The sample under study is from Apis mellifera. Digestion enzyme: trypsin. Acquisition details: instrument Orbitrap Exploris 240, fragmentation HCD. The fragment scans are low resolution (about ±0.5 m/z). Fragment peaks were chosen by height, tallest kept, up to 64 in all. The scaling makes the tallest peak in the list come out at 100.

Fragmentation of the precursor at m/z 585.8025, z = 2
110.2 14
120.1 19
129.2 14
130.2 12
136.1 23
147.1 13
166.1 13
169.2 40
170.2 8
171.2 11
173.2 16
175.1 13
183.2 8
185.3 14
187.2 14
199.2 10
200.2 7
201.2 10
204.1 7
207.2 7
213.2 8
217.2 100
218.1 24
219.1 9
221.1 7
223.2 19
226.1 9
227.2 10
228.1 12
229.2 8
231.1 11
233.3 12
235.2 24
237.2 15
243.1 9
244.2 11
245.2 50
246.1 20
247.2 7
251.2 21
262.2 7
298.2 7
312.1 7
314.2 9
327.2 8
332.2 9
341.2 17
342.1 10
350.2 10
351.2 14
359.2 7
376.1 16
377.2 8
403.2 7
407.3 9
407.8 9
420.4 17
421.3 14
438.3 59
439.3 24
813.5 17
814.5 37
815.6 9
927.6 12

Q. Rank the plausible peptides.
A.
#1 IMLPYDPHGK: 99%

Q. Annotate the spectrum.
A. {"147.1": "y1", "204.1": "y2", "341.2": "y3", "438.3": "y4", "813.5": "y7", "407.3": "y7^2", "245.2": "b2", "129.2": "y1-H2O", "187.2": "y2-NH3", "420.4": "y4-H2O", "227.2": "b2-H2O", "217.2": "a2", "110.2": "imm(H)", "136.1": "imm(Y)"}

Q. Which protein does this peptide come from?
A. 40S ribosomal protein S3 (551330, A0A7M7TFN6), residues 190 to 199.

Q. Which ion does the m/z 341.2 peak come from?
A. m/z 341.2 is identified as y3, representing the last 3 residues (HGK), charge 1+.

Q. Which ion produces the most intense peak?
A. For m/z 217.2, the assignment is a2: the first 2 residues (IM), charge 1+, minus CO.